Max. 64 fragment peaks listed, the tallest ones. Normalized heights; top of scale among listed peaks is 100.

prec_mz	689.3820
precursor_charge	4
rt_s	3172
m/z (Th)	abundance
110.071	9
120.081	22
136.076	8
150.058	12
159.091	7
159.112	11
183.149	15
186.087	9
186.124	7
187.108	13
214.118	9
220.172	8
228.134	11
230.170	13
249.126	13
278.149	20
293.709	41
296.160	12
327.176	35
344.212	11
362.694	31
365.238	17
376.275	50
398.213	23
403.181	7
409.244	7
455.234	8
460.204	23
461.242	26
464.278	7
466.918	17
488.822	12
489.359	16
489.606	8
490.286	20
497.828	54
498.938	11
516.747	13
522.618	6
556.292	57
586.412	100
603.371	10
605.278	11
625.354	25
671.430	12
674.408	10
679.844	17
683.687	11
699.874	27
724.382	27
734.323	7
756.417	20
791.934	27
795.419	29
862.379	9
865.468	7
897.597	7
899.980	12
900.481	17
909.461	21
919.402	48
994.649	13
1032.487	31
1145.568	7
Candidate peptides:
1. (+229.16)-EMDEQGIINVSTVDPPTLPIK(+229.16) [99%]
Modifications: a TMT 6/10/11-plex tag on the N-terminus and a TMT 6/10/11-plex tag on K21
Molecular formula: C116[13C]8H206N26[15N]2O39S
Matched intensity: 39%
Cleavages seen: 11 of 20
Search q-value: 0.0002
Neutral mass: 2753.499 Da
Order not shown by the fragments: E1-D3, N9-D14, P16-L18
Assigned peaks: 376.275 [y1], 489.359 [y2], 586.412 [y3], 293.709 [y3^2], 897.597 [y6], 994.649 [y7], 497.828 [y7^2], 605.278 [b3], 734.323 [b4], 862.379 [b5], 919.402 [b6], 1032.487 [b7], 1145.568 [b8], 488.822 [y7-H2O^2], 278.149 [PPT-H2O internal], 296.160 [PPT internal], 403.181 [STVD internal], 409.244 [PPTL internal], 230.170 [intact tag]

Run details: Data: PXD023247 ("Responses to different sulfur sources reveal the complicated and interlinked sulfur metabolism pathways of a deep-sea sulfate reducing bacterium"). Species of origin: Oceanidesulfovibrio marinus. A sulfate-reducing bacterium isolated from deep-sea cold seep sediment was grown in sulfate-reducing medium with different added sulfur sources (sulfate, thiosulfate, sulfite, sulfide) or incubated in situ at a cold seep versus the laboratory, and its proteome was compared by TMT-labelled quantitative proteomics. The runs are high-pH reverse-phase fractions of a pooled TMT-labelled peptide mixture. The protein sample was treated with trypsin for digestion. Data were collected with HCD fragmentation on Q Exactive Plus.